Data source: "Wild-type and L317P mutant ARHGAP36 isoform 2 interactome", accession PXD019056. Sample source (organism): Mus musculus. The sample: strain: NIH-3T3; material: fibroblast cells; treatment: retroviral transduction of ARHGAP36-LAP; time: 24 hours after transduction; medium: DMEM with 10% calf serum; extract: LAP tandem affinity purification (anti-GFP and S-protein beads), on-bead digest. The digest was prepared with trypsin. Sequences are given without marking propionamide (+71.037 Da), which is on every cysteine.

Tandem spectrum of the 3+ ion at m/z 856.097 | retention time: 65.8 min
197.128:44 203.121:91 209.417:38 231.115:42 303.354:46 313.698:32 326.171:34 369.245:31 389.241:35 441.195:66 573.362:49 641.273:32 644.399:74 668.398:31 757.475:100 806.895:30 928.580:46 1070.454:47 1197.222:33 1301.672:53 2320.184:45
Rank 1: MVYSTCSLNPVEDEAVIAALLEK
Conf.: 0.90
Modified residues: only the fixed ones; Theoretical neutral mass: 2565.2706 Da; Intensity explained: 65%; Bond coverage: 6 of 22; Taxon: Mus musculus
Explained peaks:
* 389.241 = y(3)
* 573.362 = y(5)
* 644.399 = y(6)
* 757.475 = y(7)
* 231.115 = b(2)
* 1070.454 = b(9)
* 313.698 = y(6)-H2O++
* 203.121 = a(2)
* 197.128 = internal PV
* 326.171 = internal PVE
* 441.195 = internal PVED
* 641.273 = internal PVEDEA